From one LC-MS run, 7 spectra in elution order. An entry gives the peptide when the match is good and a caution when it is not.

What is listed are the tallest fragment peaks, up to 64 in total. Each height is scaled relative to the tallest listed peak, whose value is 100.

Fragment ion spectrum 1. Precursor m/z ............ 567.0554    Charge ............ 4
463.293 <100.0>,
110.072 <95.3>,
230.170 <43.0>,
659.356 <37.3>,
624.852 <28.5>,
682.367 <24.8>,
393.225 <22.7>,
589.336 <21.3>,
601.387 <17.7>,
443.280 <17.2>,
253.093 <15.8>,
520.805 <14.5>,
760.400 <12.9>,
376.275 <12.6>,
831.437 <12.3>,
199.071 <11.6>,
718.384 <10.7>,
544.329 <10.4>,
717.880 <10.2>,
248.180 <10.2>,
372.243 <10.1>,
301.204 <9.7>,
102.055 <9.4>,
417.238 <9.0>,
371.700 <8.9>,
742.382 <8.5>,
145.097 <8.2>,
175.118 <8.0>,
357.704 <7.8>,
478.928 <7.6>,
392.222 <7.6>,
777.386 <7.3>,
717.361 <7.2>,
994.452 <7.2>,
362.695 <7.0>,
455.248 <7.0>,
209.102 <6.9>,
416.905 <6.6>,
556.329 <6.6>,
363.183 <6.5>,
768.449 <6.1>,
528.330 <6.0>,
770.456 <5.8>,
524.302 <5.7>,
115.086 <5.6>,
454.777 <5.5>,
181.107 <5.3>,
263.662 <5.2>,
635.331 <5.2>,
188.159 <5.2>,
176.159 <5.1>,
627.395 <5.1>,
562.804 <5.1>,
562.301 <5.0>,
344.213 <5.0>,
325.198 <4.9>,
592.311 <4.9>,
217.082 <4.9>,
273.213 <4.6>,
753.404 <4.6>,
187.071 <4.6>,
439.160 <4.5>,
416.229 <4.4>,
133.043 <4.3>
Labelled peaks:
m/z 110.072: Imm-H
m/z 181.107: int(AH-CO)
m/z 187.071: int(AD)
m/z 199.071: int(TD-H2O)
m/z 209.102: int(AH)
m/z 217.082: int(TD)
m/z 230.170: whole tag
m/z 253.093: int(HD)
m/z 273.213: a1+
m/z 301.204: b1+
m/z 325.198: int(PAR)
m/z 372.243: b2+
m/z 376.275: y1+
m/z 393.225: y9+++
m/z 416.905: y10+++
m/z 417.238: y10+++ isotope
m/z 443.280: b3+
m/z 454.777: y7-NH3++
m/z 455.248: y11+++
m/z 463.293: y7++
m/z 478.928: y12+++
m/z 520.805: y8++
m/z 544.329: b4+
m/z 562.804: precursor-NH3++++
m/z 589.336: y9++
m/z 601.387: y4+
m/z 624.852: y10++
m/z 659.356: b5+
m/z 682.367: y11++
m/z 717.880: y12++
m/z 718.384: y12++ isotope
m/z 753.404: y13++
m/z 760.400: b6+
m/z 831.437: b7+
Putative peptide: [TMT6plex]-AAATDTAADAHDPARPGAK[TMT6plex] (99%)
Molecular formula: C90[13C]8H159N27[15N]2O32
Precursor error: +0.4 ppm
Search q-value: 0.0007

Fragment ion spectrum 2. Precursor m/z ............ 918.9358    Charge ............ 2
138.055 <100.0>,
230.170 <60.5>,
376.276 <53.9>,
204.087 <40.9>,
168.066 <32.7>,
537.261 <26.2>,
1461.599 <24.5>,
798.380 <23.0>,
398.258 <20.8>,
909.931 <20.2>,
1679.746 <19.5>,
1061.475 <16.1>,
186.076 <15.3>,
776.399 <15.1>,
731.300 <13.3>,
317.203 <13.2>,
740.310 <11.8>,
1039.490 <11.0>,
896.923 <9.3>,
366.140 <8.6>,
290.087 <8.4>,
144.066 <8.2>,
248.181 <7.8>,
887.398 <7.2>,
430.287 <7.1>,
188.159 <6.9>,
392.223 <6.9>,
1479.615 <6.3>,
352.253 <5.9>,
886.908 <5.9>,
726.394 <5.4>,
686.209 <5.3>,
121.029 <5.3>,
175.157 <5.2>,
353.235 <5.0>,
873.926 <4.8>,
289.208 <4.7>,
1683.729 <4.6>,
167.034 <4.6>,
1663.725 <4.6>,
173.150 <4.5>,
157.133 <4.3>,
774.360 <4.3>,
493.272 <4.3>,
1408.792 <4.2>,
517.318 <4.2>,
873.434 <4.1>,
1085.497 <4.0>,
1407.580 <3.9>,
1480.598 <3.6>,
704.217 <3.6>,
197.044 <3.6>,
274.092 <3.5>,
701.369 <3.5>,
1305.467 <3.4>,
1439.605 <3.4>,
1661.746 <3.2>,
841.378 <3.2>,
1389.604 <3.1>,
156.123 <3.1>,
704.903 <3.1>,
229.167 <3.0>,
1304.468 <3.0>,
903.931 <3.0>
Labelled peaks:
m/z 230.170: whole tag
m/z 289.208: a1+
m/z 317.203: b1+
m/z 376.276: y1+
m/z 430.287: b2+
m/z 517.318: b3+
m/z 776.399: b6+
m/z 909.931: precursor-H2O++
m/z 1061.475: y7+
m/z 1085.497: b9+
m/z 1407.580: y11+
m/z 1461.599: b12+
Putative peptide: [TMT6plex]-SLSSGDTGEC[Carbamidomethyl]TDK[TMT6plex] plus a sodium ion in place of a proton (+21.982 Da), site not determined (90%)

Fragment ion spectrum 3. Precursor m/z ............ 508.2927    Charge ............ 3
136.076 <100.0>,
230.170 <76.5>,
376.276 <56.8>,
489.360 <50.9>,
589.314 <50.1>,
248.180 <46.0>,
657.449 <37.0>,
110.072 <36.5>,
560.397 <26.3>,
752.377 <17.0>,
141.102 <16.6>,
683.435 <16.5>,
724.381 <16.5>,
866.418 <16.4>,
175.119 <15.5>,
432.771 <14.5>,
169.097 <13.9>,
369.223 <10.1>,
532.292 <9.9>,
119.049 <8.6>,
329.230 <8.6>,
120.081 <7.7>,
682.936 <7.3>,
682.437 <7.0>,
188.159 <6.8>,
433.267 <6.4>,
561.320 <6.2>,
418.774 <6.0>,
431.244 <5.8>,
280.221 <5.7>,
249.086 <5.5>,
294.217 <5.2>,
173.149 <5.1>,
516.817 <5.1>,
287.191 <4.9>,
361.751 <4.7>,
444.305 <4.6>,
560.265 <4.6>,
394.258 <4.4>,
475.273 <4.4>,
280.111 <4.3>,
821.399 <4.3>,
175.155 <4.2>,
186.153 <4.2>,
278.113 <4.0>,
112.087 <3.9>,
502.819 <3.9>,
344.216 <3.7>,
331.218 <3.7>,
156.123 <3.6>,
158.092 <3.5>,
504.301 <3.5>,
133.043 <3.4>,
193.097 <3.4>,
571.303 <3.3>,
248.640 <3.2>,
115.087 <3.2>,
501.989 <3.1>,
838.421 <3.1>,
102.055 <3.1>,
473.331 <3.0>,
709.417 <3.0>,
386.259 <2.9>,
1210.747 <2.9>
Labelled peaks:
m/z 136.076: Imm-Y
m/z 141.102: int(PA-CO)
m/z 169.097: int(PA)
m/z 230.170: whole tag
m/z 278.113: int(YN)
m/z 287.191: b1+
m/z 329.230: y4++
m/z 344.216: b2+
m/z 376.276: y1+
m/z 431.244: b3+
m/z 489.360: y2+
m/z 504.301: a4+
m/z 532.292: b4+
m/z 560.397: y3+
m/z 561.320: a5+
m/z 571.303: b5-H2O+
m/z 589.314: b5+
m/z 657.449: y4+
m/z 724.381: a6+
m/z 752.377: b6+
m/z 838.421: a7+
m/z 866.418: b7+
Putative peptide: [TMT6plex]-GGSTGYNPALK[TMT6plex] (99%)
Molecular formula: C62[13C]8H113N15[15N]2O20
Precursor error: +0.4 ppm
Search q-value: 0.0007

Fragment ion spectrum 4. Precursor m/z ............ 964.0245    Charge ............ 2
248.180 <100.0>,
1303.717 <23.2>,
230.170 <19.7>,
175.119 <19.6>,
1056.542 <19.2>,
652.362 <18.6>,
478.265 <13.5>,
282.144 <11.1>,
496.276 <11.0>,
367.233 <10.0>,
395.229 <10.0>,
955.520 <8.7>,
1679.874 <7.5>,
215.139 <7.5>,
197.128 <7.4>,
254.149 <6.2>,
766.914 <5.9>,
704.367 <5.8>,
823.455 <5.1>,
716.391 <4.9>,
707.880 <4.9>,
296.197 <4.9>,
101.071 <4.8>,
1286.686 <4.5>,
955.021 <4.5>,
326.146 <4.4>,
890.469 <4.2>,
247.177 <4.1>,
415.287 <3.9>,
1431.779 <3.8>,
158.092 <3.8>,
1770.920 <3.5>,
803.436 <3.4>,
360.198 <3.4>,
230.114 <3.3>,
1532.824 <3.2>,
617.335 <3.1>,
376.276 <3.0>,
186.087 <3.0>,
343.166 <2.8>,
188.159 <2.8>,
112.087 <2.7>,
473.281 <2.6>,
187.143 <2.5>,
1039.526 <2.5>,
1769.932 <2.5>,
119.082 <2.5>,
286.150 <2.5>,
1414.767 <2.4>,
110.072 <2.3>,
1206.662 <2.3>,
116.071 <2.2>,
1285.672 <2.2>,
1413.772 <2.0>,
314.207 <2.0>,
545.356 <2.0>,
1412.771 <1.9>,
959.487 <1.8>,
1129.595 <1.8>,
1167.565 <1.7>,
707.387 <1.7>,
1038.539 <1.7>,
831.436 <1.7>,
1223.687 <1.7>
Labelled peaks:
m/z 101.071: Imm-Q
m/z 112.087: Imm-R-NH3
m/z 158.092: y1-NH3+
m/z 175.119: y1+
m/z 230.170: whole tag
m/z 286.150: y2-NH3+
m/z 296.197: int(VLT-H2O)
m/z 314.207: int(VLT)
m/z 360.198: y3+
m/z 473.281: y4+
m/z 617.335: y6+
m/z 704.367: y7+
m/z 803.436: y8+
m/z 890.469: y9+
m/z 955.021: precursor-H2O++
m/z 955.520: precursor-NH3++
m/z 959.487: y10-H2O+
m/z 1056.542: y11-H2O+
m/z 1167.565: y12-H2O+
m/z 1206.662: b10-NH3+
m/z 1223.687: b10+
Putative peptide: [TMT6plex]-QAVLTQ[Ammonia-loss]PSSVSGSLGQR (30%) or [TMT6plex]-Q[Ammonia-loss]AVLTQPSSVSGSLGQR (5%) or another sequence or form (65%)

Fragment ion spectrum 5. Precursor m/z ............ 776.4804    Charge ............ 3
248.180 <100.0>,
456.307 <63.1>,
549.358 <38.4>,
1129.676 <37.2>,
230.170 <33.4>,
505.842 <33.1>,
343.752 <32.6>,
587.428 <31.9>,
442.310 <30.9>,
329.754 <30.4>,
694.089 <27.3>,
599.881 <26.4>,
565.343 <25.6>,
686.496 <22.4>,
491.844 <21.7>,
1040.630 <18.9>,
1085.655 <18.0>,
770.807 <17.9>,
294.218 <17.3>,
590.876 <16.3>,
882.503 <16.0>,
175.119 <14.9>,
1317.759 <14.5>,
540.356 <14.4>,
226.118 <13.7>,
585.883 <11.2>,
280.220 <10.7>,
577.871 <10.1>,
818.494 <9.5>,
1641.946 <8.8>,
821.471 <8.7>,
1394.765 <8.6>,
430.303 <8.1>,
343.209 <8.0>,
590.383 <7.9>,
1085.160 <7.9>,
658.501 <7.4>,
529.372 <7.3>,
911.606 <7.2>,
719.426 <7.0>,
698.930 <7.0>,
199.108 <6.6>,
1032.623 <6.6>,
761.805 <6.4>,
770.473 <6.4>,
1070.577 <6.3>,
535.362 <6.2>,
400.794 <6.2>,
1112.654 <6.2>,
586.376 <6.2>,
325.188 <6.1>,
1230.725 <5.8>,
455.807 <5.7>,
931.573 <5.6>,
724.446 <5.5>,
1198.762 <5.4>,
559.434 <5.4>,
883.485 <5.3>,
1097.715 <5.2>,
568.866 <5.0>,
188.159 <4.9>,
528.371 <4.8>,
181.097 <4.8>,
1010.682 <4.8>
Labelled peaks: none
Putative peptide: unidentified

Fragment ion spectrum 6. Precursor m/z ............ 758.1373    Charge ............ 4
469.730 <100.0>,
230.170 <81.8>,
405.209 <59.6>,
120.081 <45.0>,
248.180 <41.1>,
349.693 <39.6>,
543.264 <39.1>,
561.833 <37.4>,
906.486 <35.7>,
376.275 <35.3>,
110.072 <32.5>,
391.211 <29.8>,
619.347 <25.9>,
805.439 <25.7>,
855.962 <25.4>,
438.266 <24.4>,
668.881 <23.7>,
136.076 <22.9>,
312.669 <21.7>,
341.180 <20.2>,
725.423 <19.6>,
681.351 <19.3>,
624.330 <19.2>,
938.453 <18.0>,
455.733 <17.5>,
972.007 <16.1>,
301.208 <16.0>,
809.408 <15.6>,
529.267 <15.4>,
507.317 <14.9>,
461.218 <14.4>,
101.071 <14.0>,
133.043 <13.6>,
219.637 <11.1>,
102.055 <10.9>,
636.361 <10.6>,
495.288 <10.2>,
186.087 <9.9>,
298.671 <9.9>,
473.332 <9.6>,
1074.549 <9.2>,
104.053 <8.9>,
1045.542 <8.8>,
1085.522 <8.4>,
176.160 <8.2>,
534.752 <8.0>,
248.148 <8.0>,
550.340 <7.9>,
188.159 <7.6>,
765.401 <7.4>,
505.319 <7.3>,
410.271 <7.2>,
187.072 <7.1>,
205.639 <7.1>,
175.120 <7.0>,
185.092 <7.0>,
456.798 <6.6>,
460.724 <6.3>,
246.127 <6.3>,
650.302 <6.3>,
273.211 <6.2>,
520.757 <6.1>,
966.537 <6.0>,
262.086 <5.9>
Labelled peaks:
m/z 101.071: Imm-Q
m/z 102.055: Imm-E
m/z 104.053: Imm-M
m/z 110.072: Imm-H
m/z 120.081: Imm-F
m/z 133.043: Imm-C(cam)
m/z 186.087: int(GQ)
m/z 187.072: int(GE)
m/z 219.637: b2++
m/z 230.170: whole tag
m/z 248.148: b3++
m/z 262.086: int(TC[Carbamidomethyl])
m/z 273.211: a1+
m/z 301.208: b1+
m/z 312.669: b4++
m/z 341.180: b5++
m/z 376.275: y1+
m/z 405.209: b6++
m/z 410.271: a2+
m/z 438.266: b2+
m/z 460.724: b7-H2O++
m/z 461.218: b7-NH3++
m/z 469.730: b7++
m/z 495.288: b3+
m/z 507.317: y2+
m/z 534.752: b8-NH3++
m/z 543.264: b8++
m/z 561.833: y5++
m/z 619.347: y6++
m/z 624.330: b4+
m/z 636.361: y3+
m/z 650.302: b10-H2O++
m/z 668.881: y7++
m/z 681.351: b5+
m/z 725.423: y8++
m/z 765.401: y4+
m/z 805.439: y9++
m/z 809.408: b6+
m/z 855.962: y10++
m/z 906.486: y11++
m/z 938.453: b7+
m/z 972.007: y12++
m/z 1045.542: y13++
m/z 1085.522: b8+
Putative peptide: [TMT6plex]-AHGEGQEFMTTC[Carbamidomethyl]LVDK[TMT6plex]EEMK[TMT6plex] picked at isotope +2 (99%)
Molecular formula: C121[13C]12H214N29[15N]3O41S3
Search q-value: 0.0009

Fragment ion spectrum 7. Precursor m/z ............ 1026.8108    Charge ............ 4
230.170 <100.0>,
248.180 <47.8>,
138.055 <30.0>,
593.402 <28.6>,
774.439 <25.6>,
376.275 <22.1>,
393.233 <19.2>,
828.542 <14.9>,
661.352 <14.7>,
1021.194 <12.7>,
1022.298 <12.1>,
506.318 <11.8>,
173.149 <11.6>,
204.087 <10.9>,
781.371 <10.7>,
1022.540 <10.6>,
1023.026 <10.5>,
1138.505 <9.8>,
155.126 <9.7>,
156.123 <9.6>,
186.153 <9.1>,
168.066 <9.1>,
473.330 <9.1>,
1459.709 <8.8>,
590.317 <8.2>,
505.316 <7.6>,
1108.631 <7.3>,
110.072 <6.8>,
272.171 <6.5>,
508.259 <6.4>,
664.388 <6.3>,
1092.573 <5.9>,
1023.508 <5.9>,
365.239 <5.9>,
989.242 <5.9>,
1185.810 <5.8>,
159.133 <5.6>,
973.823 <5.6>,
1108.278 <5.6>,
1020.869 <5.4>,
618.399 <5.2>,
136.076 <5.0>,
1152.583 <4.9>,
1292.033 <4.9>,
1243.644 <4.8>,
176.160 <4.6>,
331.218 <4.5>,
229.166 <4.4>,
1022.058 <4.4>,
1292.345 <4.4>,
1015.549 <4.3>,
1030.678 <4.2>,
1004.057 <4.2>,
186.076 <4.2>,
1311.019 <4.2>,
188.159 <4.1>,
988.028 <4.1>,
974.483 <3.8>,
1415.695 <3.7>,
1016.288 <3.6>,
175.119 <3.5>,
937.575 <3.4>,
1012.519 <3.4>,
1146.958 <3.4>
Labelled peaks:
m/z 136.076: Imm-Y
m/z 230.170: whole tag
m/z 365.239: a1+
m/z 376.275: y1+
m/z 393.233: b1+
m/z 505.316: y2+
m/z 506.318: b2+
m/z 593.402: y6++
m/z 618.399: y3+
m/z 781.371: b4+
m/z 828.542: y5+
m/z 989.242: y17+++
m/z 1022.058: precursor-H2O++++
m/z 1022.298: precursor-NH3++++
m/z 1022.540: precursor-NH3++++ isotope
m/z 1092.573: b19+++
m/z 1108.278: y20+++
m/z 1138.505: b7+
m/z 1185.810: y6+
m/z 1459.709: b18++
Putative peptide: [TMT6plex]-YIC[Carbamidomethyl]DNQDTISSK[TMT6plex]LK[TMT6plex]EC[Carbamidomethyl]C[Carbamidomethyl]DK[TMT6plex]PLLEK[TMT6plex] picked at isotope +1 (90%)
Molecular formula: C164[13C]20H305N38[15N]5O54S3
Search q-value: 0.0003

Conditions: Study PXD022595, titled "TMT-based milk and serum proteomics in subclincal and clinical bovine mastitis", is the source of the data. This one is from Bos taurus. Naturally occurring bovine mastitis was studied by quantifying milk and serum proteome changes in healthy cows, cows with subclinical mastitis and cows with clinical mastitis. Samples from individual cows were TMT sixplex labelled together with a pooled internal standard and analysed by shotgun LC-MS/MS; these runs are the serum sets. Recorded for this sample: material: serum. Cleavage enzyme: trypsin. The instrument in this experiment was Q Exactive.